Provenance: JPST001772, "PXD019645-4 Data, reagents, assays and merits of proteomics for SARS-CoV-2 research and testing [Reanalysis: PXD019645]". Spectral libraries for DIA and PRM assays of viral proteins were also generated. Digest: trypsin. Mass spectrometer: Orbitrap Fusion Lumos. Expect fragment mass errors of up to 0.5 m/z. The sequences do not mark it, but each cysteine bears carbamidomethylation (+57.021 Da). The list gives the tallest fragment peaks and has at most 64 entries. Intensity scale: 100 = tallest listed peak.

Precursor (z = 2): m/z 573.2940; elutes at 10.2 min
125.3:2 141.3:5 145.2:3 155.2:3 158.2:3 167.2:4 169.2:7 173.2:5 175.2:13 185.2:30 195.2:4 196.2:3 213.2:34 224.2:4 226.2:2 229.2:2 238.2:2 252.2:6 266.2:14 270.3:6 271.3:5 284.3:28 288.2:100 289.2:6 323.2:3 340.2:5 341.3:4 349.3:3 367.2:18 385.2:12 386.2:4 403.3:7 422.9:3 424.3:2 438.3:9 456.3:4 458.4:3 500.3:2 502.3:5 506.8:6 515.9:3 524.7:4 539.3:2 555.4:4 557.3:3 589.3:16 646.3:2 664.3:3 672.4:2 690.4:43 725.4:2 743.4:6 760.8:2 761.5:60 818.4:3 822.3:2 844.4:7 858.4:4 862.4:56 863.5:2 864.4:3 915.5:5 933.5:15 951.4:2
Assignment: HGAATEGHPLR [55%]; else other [45%]
What each peak is: 288.2 is y2; 761.5 is b8; 284.3 is b6++; 367.2 is y3-H2O; 933.5 is y9-H2O; 266.2 is b3; 175.2 is y1; 385.2 is y3; 438.3 is b5; 270.3 is y2-H2O; 743.4 is b8-H2O; 167.2 is a2; 858.4 is b9; 386.2 is y3 isotope; 195.2 is b2; 158.2 is y1-NH3; 238.2 is a3